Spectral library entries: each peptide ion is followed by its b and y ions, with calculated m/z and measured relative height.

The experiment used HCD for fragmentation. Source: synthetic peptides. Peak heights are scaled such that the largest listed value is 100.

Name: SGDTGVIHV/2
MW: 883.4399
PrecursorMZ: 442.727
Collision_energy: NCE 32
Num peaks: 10
118.086 57 y1
145.061 55 b2
255.145 100 y2
260.088 32 b3
361.135 8 b4
368.229 25 y3
467.298 4 y4
524.319 44 y5
625.367 26 y6
797.415 12 y8

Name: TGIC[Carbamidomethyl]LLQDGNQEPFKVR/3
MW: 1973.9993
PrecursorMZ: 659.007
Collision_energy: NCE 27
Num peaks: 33
159.076 6 b2
175.119 4 y1
272.160 9 b3
274.187 3 y2
323.705 3 y5 2+
402.282 2 y3
432.191 10 b4
452.256 1 y7 2+
509.277 1 y8 2+
537.788 12 y9 2+
545.275 8 b5
549.351 1 y4
595.302 15 y10 2+
646.404 19 y5
658.359 6 b6
659.331 67 y11 2+
715.873 64 y12 2+
772.415 49 y13 2+
775.446 5 y6
786.418 1 b7
852.430 100 y14 2+
901.445 1 b8
903.505 2 y7
908.972 8 y15 2+
937.483 6 y16 2+
1017.548 1 y8
1072.509 1 b10
1074.569 5 y9
1189.596 4 y10
1200.568 1 b11
1317.655 2 y11
1329.610 1 b12
1430.739 1 y12

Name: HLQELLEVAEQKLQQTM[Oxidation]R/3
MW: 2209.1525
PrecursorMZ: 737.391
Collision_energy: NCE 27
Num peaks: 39
175.119 9 y1
251.150 86 b2
322.154 2 y2
379.209 9 b3
423.202 7 y3
432.235 7 b7 2+
460.753 8 y7 2+
481.769 11 b8 2+
508.251 9 b4
517.287 10 b9 2+
524.782 12 y8 2+
551.261 14 y4
589.303 7 y9 2+
621.336 12 b5
624.822 8 y10 2+
674.356 10 y11 2+
679.319 28 y5
709.886 2 b12 2+
734.420 16 b6
738.877 7 y12 2+
766.428 18 b13 2+
792.403 37 y6
795.419 11 y13 2+
830.457 9 b14 2+
851.961 14 y14 2+
863.462 29 b7
894.486 3 b15 2+
916.483 23 y15 2+
920.498 17 y7
962.531 21 b8
980.512 100 y16 2+
1018.528 2 b17 2+
1033.568 10 b9
1037.054 35 y17 2+
1048.557 6 y8
1162.610 12 b10
1177.599 6 y9
1248.636 6 y10
1290.669 9 b11

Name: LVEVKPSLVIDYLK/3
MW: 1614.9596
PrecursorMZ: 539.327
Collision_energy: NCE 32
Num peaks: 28
147.113 20 y1
213.160 45 b2
260.197 19 y2
326.189 2 y5 2+
342.202 7 b3
375.723 1 y6 2+
377.229 1 b7 2+
423.260 25 y3
441.271 3 b4
524.308 12 y9 2+
538.287 27 y4
569.366 1 b5
588.355 38 y10 2+
637.890 6 y11 2+
651.371 35 y5
702.411 28 y12 2+
735.434 8 b13 2+
750.440 16 y6
751.945 25 y13 2+
753.451 12 b7
863.524 6 y7
866.535 12 b8
950.556 8 y8
965.603 4 b9
1047.609 100 y9
1175.703 6 y10
1193.714 2 b11
1274.772 1 y11

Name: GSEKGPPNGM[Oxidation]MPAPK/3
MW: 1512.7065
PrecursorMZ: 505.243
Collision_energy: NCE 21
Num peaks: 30
145.061 19 b2
147.113 10 y1
206.631 9 y4 2+
244.166 42 y2
278.640 25 b6 2+
315.203 5 y3
327.166 28 b7 2+
345.669 11 y6 2+
374.180 32 y7 2+
384.188 25 b8 2+
402.198 9 b4
412.255 100 y4
412.698 14 b9 2+
459.220 27 b5
479.728 17 y9 2+
486.216 26 b10 2+
528.254 14 y10 2+
543.296 46 y5
551.736 12 b11 2+
556.273 31 b6
556.765 25 y11 2+
620.812 25 y12 2+
635.781 5 b13 2+
685.334 78 y13 2+
690.331 21 y6
747.353 72 y7
767.368 18 b8
824.390 5 b9
861.396 20 y8
958.448 8 y9

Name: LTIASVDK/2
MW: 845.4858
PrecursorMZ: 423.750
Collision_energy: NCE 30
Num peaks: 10
147.113 12 y1
215.139 44 b2
262.140 17 y2
316.684 5 y6 2+
361.208 8 y3
367.208 3 y7 2+
448.240 26 y4
519.277 58 y5
632.361 100 y6
733.409 55 y7

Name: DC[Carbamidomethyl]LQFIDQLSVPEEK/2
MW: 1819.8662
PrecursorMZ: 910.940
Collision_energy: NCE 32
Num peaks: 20
147.113 2 y1
276.065 35 b2
276.155 15 y2
389.149 12 b3
405.198 3 y3
502.251 100 y4
517.208 8 b4
601.319 7 y5
664.276 10 b5
688.351 8 y6
777.360 3 b6
801.435 3 y7
929.494 3 y8
1020.445 2 b8
1044.521 8 y9
1133.530 1 b9
1157.605 6 y10
1304.673 5 y11
1432.732 1 y12
1545.816 1 y13

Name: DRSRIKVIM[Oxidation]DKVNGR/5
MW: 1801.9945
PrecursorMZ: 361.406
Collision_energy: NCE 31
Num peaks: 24
175.119 44 y1
232.140 56 y2
258.138 26 b4 2+
272.135 4 b2
285.843 8 b7 3+
287.177 21 y5 2+
314.680 5 b5 2+
323.538 4 b8 3+
344.690 18 y6 2+
346.183 91 y3
378.727 100 b6 2+
410.892 5 b10 3+
418.208 27 y7 2+
428.262 30 b7 2+
445.252 68 y4
453.591 4 b11 3+
474.750 3 y8 2+
484.804 7 b8 2+
524.284 2 y9 2+
558.321 8 b9 2+
573.347 14 y5
615.835 7 b10 2+
628.353 2 b5
688.374 13 y6

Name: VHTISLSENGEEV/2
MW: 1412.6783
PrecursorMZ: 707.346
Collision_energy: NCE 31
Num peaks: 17
118.086 38 y1
237.135 90 b2
247.129 36 y2
338.182 72 b3
451.266 43 b4
491.254 12 b9 2+
519.764 49 b10 2+
538.298 54 b5
547.236 11 y5
584.286 10 b11 2+
651.382 62 b6
738.414 43 b7
867.457 61 b8
981.500 40 b9
1038.521 53 b10
1167.564 100 b11
1296.607 27 b12

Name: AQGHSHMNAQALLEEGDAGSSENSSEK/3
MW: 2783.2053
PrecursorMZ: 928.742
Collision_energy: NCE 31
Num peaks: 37
147.113 2 y1
200.103 5 b2
257.124 1 b3
276.155 2 y2
363.187 4 y3
394.183 2 b4
432.182 7 b8 2+
450.219 5 y4
467.701 12 b9 2+
531.730 51 b10 2+
564.262 8 y5
567.249 100 b11 2+
618.274 4 b6
623.791 33 b12 2+
680.333 11 b13 2+
693.305 4 y6
744.854 8 b14 2+
749.315 5 b7
780.337 9 y7
809.376 2 b15 2+
863.358 6 b8
867.369 8 y8
895.400 2 b17 2+
924.391 24 y9
934.395 9 b9
959.429 1 b19 2+
995.428 14 y10
1062.453 6 b10
1110.455 7 y11
1133.490 10 b11
1167.476 20 y12
1246.575 8 b12
1296.519 13 y13
1359.659 4 b13
1425.561 13 y14
1488.701 2 b14
1538.645 7 y15

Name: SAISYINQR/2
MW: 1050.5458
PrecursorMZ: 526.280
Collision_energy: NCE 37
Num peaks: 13
159.076 14 b2
175.119 7 y1
272.160 5 b3
303.178 4 y2
347.188 1 y5 2+
359.193 2 b4
417.220 14 y3
522.256 1 b5
530.305 22 y4
693.368 32 y5
780.400 100 y6
893.484 16 y7
964.521 1 y8

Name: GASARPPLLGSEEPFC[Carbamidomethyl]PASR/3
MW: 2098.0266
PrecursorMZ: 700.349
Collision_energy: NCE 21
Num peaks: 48
129.066 2 b2
215.624 1 y4 2+
216.098 1 b3
262.151 3 y2
287.135 1 b4
295.639 2 y5 2+
319.174 1 b7 2+
333.188 1 y3
369.174 2 y6 2+
375.716 1 b8 2+
417.700 89 y7 2+
430.241 25 y4
432.259 7 b9 2+
443.236 21 b5
460.769 10 b10 2+
482.221 9 y8 2+
504.285 14 b11 2+
540.289 1 b6
546.743 3 y9 2+
568.807 22 b12 2+
590.259 13 y10 2+
590.271 13 y5
618.769 5 y11 2+
633.328 61 b13 2+
637.342 1 b7
675.311 3 y12 2+
681.854 4 b14 2+
737.340 8 y6
750.426 11 b8
755.388 5 b15 2+
828.906 5 y15 2+
834.393 100 y7
835.404 50 b16 2+
863.510 19 b9
906.957 1 y16 2+
919.449 1 b18 2+
920.531 9 b10
942.475 1 y17 2+
962.965 1 b19 2+
963.435 16 y8
985.991 4 y18 2+
1007.563 6 b11
1092.478 4 y9
1136.606 9 b12
1179.510 1 y10
1236.531 3 y11
1265.648 23 b13
1509.770 1 b15